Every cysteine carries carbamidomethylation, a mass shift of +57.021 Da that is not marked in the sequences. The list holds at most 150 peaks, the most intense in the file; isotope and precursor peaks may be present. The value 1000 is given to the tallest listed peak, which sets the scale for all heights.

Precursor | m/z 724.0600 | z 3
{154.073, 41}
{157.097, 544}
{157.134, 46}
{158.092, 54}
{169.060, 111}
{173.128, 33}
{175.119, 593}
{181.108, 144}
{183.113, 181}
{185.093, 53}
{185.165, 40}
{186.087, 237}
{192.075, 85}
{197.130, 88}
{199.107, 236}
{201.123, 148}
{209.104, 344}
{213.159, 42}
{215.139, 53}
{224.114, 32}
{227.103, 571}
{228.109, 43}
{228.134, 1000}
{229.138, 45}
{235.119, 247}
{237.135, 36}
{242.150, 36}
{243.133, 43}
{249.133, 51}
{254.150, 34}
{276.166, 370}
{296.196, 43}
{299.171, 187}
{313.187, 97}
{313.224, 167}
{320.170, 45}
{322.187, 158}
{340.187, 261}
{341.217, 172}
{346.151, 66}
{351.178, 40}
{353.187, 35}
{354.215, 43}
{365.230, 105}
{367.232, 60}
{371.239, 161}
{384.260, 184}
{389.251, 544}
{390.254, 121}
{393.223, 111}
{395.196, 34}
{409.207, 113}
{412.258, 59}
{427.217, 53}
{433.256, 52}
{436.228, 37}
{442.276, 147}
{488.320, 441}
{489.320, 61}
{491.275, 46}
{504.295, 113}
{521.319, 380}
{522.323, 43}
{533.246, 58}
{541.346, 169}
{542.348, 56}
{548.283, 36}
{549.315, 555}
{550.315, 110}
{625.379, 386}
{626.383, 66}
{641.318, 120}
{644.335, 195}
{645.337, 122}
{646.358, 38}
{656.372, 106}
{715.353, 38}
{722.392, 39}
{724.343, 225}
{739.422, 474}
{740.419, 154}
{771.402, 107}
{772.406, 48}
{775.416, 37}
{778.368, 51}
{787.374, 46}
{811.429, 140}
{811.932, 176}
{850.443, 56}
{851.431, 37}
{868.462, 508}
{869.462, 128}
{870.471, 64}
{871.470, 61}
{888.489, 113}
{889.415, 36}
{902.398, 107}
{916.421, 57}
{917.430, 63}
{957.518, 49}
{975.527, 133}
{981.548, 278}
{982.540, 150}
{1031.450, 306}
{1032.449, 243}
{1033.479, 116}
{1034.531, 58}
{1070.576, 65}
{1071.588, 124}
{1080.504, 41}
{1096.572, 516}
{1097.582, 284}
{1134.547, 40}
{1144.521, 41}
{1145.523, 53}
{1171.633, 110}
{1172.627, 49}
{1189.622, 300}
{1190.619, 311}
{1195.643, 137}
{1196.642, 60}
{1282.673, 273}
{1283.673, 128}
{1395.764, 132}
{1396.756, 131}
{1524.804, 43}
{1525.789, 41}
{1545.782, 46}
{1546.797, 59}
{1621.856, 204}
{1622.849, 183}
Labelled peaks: 228.134 b3+; 175.119 y1+; 227.103 internal PE; 549.315 b6+; 157.097 b2+; 389.251 y3+; 1096.572 y9+; 868.462 y7+; 739.422 y6+; 488.320 y4+; 625.379 y5+; 521.319 a6+; 276.166 y2+; 209.104 internal AH; 1190.619 b12+ M+1; 1189.622 b12+; 1097.582 y9+ M+1; 981.548 y8+; 1282.673 y11+; 340.187 internal PEL; 235.119 internal HP; 199.107 internal PE-CO; 1621.856 y14+; 384.260 a5+; 1622.849 y14+ M+1; 183.113 internal LS-H2O; 811.932 y14++ M+1; 341.217 b4+; 313.224 a4+; 371.239 y3-H2O+; 322.187 internal LAH; 740.419 y6+ M+1; 201.123 internal LS; 181.108 internal AH-CO; 811.429 y14++; 1195.643 y10+; 975.527 b10+; 1395.764 y12+; 1396.756 y12+ M+1; 1283.673 y11+ M+1; 869.462 y7+ M+1; 390.254 y3+ M+1; 641.318 internal PELSVD; 888.489 b9+; 393.223 internal ALAH; 550.315 b6+ M+1; 197.130 internal IT-H2O; 626.383 y5+ M+1; 870.471 y7+ M+2; 871.470 y7+ M+3; 489.320 y4+ M+1; 1196.642 y10+ M+1; 412.258 b5+; 1546.797 b15+ M+1; 158.092 y1-NH3+; 427.217 internal PELS; 215.139 internal IT; 957.518 b10-H2O+; 1545.782 b15+; 491.275 y8++; 229.138 b3+ M+1; 1524.804 y13+; 522.323 a6+ M+1; 243.133 internal EL; 213.159 internal VI; 351.178 internal NHV; 185.165 internal VI-CO; 722.392 y6-NH3+; 851.431 y7-NH3+; 775.416 b8+; 237.135 internal HV; 173.128 internal LS-CO
Putative peptide: GVALAHPELSVDLENHVITR
How sure: 0.99
Other contenders: -
Calculated mass: 2169.1542 Da; Error: +1.8 ppm; Intensity explained: 74%; Bond coverage: 18 of 19; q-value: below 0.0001; Order not fixed by the main ion series: G1-V2

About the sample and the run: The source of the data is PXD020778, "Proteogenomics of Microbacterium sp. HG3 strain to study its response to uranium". The sample was prepared from Microbacterium sp. Sample details: strain: HG3. Peptides were produced with trypsin as the protease. The experiment used Q Exactive HF as its mass spectrometer.